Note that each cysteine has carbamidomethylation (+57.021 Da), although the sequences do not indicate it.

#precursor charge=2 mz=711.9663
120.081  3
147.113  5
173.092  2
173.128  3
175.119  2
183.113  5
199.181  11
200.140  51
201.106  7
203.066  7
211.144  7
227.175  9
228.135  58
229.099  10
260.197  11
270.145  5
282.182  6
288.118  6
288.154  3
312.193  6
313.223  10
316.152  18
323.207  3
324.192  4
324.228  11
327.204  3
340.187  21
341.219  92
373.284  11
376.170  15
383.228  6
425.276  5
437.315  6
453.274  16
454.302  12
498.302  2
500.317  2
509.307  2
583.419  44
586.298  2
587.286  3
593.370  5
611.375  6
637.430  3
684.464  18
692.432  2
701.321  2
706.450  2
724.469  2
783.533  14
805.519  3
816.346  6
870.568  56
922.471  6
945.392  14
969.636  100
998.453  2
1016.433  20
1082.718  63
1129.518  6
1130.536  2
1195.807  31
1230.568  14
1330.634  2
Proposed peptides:
1. NLLIVSVTPLLIK, probability 99%
Mods: none | Elemental formula: C68H123N15O17 | Bonds covered: 10 of 12 | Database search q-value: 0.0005 | From protein: NudC domain-containing protein 1 (LOC113493680, A0A7E5VGN7)
Interpreted peaks:
| m/z | ion |
|---|---|
| 969.64 | y9 |
| 341.22 | b3 |
| 1082.72 | y10 |
| 228.14 | b2 |
| 870.57 | y8 |
| 200.14 | a2 |
| 583.42 | y5 |
| 1195.81 | y11 |
| 684.46 | y6 |
| 783.53 | y7 |
| 454.30 | b4 |
| 260.20 | y2 |
| 324.23 | PLL internal |
| 373.28 | y3 |
| 199.18 | LL-CO internal |
| 313.22 | a3 |
| 227.18 | LL internal |
| 211.14 | PL internal |
| 312.19 | TPL internal |
| 437.32 | PLLI internal |
| 147.11 | y1 |
| 270.15 | SVT-H2O internal |
| 425.28 | TPLL internal |
| 324.19 | b3-NH3 |
| 288.15 | SVT internal |
| 323.21 | b3-H2O |

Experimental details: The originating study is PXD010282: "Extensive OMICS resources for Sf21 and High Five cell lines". Species in the dataset: Spodoptera frugiperda and Trichoplusia ni. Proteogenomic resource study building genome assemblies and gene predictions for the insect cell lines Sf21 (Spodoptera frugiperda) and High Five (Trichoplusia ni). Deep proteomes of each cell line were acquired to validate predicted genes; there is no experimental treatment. Recorded for this sample: strain: High Five; material: cells; extract: tryptic peptides, high pH reversed-phase prefractionated; method: MaxQuant Andromeda peak list, HCD FTMS. The digesting enzyme was trypsin. The peak lists were processed by MaxQuant, which moves fragments of known charge to their 1+ m/z.